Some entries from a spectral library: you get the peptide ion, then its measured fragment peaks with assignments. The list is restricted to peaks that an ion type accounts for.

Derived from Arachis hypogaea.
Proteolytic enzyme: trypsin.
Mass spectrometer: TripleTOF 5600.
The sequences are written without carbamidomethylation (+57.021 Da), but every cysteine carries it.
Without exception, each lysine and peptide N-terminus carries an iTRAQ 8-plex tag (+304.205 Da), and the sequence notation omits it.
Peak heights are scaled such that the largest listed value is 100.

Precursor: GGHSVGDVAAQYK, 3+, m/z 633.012
* 110.070 -> 88 <Imm-H>
* 136.073 -> 24 <Imm-Y>
* 278.657 -> 44 <b3^2>
* 299.178 -> 14 <y2-NH3^2>
* 359.155 -> 13 <SVGD internal>
* 362.235 -> 30 <b1>
* 362.701 -> 13 <b5-H2O^2>
* 451.316 -> 100 <y1>
* 507.273 -> 42 <b8^2>
* 556.317 -> 30 <b3>
* 578.308 -> 16 <b10^2>
* 614.383 -> 44 <y2>
* 615.349 -> 26 <a4>
* 625.331 -> 46 <b4-H2O>
* 643.342 -> 64 <b4>
* 742.417 -> 15 <b5>
* 813.481 -> 18 <y4>
* 884.515 -> 28 <y5>
* 914.466 -> 33 <b7>
* 1084.570 -> 43 <b9>
* 1155.634 -> 14 <y8>
Posterior probability: 99%